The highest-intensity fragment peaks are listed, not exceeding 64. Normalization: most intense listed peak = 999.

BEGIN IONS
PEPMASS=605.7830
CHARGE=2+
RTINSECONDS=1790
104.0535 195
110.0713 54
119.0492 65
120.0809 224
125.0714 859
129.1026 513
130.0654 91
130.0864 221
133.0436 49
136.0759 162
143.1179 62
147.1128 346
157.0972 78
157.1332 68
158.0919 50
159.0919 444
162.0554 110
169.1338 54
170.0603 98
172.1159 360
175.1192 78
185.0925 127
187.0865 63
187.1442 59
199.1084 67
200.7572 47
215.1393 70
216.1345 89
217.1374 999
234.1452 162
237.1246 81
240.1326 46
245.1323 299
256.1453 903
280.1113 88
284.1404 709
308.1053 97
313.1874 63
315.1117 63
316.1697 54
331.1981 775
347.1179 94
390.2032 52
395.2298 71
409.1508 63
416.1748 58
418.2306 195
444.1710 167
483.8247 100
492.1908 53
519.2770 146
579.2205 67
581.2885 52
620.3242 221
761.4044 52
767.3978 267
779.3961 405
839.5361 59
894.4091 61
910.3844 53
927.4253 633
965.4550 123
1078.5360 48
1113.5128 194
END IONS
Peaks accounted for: y1 +K at 147.1128 | y2 +S at 234.1452 | y3 +P at 331.1981 | y4 +S at 418.2306 | y5 +T at 519.2770 | y6 +T at 620.3242 | y7 +F at 767.3978 | y8 +C(cam) at 927.4253 | y9 +W at 1113.5128 | b2 +PW at 284.1404 | b3 +C(cam) at 444.1710 | y1-H2O at 129.1026 | y1-NH3 at 130.0864 | y2-H2O at 216.1345 | y3-H2O at 313.1874 | a2 at 256.1453 | a3 at 416.1748 | SP-CO internal at 157.0972 | SP internal at 185.0925 | C(cam)F-CO internal at 280.1113 | C(cam)F internal at 308.1053 | WC(cam) internal at 347.1179 | imm. F at 120.0809 | imm. C(cam) at 133.0436 | imm. W at 159.0919
Call: PWC(cam)FTTSPSK
Match probability: 99%
Close rivals: none close
Elemental formula: C55H79N13O16S; Precursor mass error: +2.1 ppm; Share of listed intensity explained: 56%; Cleavages seen: 9 of 9; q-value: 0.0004; Observed mass: 1209.551 Da

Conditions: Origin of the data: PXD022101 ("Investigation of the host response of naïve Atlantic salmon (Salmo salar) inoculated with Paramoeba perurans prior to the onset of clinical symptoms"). Taxonomy: Salmo salar. Recorded for this sample: material: blood serum. The peptides result from digestion with trypsin. The spectra come from Q Exactive, and fragmentation was by HCD.